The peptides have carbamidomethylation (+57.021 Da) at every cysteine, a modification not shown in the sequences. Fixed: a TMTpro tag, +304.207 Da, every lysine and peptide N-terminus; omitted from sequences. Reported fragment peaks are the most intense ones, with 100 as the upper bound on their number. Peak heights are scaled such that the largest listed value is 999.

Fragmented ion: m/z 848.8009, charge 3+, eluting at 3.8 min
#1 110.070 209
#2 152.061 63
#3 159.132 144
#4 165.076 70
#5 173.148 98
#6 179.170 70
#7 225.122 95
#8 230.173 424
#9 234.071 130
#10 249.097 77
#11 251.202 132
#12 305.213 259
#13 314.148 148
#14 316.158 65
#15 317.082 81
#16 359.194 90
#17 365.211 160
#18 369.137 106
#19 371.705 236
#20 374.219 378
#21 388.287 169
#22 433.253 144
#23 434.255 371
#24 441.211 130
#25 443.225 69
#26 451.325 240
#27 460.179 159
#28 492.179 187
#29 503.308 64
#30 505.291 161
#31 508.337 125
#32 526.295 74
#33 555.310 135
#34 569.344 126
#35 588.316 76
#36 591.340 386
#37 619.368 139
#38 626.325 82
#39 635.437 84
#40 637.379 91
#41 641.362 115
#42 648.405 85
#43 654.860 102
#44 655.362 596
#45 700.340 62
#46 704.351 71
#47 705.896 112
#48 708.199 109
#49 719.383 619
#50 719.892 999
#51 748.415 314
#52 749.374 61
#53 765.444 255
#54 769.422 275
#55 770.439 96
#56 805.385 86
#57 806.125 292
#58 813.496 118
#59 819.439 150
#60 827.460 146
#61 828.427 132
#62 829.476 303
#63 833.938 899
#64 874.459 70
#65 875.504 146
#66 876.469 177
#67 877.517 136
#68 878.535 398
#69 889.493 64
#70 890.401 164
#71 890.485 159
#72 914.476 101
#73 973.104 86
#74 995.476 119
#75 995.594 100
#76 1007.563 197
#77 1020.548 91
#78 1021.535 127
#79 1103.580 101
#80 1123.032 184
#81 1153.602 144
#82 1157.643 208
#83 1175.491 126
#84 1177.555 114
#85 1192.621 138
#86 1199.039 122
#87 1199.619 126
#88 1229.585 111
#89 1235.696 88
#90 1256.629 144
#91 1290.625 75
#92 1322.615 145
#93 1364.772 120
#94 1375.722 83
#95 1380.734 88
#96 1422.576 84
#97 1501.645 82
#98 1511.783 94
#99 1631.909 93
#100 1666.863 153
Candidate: EKEDAQEVELQEGK
Confidence: 0.99
Modified residues: only the fixed ones; Molecular formula: C91[13C]21H185N21[15N]6O38; Calculated monoisotopic mass: 2543.3900 Da; Precursor error: -3.6 ppm; Intensity explained: 38%; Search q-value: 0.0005; Protein's organism: Homo sapiens; Stretches of unproven order: K2-E3, D4-A5
Peak assignments: 305.213: whole tag, 374.219: y4-H2O 2+, 434.255: b1, 451.325: y1, 508.337: y2, 591.340: b5 2+, 619.368: y3-H2O, 637.379: y3, 655.362: b6 2+, 719.892: b7 2+, 748.415: y4-NH3, 765.444: y4, 769.422: b8 2+, 833.938: b9 2+, 878.535: y5, 890.485: b10 2+, 995.594: b3, 1007.563: y6, 1235.696: y8, 1666.863: b9

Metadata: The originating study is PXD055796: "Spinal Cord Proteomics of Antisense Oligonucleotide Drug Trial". organism=Homo sapiens. Sample conditions: run type: fraction series; material: spinal cord tissue; extract: high-pH reversed-phase peptide fraction; fraction: 49. Protease for the digest: trypsin. The instrument was Orbitrap Astral, and the fragmentation method was HCD.